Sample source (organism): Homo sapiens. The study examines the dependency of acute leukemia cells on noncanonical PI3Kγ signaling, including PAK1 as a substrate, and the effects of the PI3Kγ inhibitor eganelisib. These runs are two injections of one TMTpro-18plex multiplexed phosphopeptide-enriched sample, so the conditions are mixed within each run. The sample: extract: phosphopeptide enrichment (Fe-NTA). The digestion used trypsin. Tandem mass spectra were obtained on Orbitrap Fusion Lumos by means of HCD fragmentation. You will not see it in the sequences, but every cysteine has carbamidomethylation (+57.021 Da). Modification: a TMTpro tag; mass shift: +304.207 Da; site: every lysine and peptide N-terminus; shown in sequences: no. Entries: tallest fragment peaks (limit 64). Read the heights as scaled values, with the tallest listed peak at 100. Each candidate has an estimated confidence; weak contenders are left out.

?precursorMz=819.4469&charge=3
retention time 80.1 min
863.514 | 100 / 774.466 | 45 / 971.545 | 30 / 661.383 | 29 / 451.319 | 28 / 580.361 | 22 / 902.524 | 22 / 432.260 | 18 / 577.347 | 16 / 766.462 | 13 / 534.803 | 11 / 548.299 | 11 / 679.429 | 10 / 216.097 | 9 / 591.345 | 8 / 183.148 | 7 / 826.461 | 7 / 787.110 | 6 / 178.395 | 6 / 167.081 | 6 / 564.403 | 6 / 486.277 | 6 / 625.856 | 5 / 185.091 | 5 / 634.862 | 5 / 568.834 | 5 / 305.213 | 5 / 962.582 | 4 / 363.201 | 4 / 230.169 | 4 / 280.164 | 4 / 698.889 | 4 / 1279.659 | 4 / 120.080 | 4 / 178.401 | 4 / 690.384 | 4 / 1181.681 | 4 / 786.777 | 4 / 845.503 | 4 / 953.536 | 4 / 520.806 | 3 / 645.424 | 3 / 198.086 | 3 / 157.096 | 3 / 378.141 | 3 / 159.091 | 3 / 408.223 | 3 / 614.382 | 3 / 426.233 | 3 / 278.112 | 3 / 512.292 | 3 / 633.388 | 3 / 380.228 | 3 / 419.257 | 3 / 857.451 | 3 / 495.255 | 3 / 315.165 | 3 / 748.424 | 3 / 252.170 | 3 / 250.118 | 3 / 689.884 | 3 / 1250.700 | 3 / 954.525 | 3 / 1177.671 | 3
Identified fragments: 451.319 -> y(1) +K; 580.361 -> y(2) +E; 679.429 -> y(3) +V; 766.462 -> y(4) +S; 863.514 -> y(5) +P; 432.260 -> y(5) 2+; 962.582 -> y(6) +V; 1177.671 -> y(8) +SQ; 419.257 -> b(1) +N; 548.299 -> b(2) +E; 661.383 -> b(3) +I; 774.466 -> b(4) +I; 902.524 -> b(5) +Q; 1279.659 -> b(8) +S[+79.9663]PI; 845.503 -> y(5)-H2O; 971.545 -> b(6)-H3PO4; 1181.681 -> b(8)-H3PO4; 633.388 -> a(3); 157.096 -> int PS-CO; 167.081 -> int PS-H2O; 185.091 -> int PS; 198.086 -> int SQ-H2O; 216.097 -> int SQ; 315.165 -> int SQV; 378.141 -> int S[+79.9663]PI; 426.233 -> int PISQ; 305.213 -> tag ion
Peptide: NEIIQS[+79.9663]PISQVPSVEK
Confidence: 99%
Modifications: phosphorylation on S6 | Mass error: -1.3 ppm | Bond coverage: 12 of 15 | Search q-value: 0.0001 | Protein: Zinc finger FYVE domain-containing protein 16 (ZFYVE16, Q7Z3T8) | Protein positions: 934-949 | Residues the ladder does not order: S6-I8, S9-Q10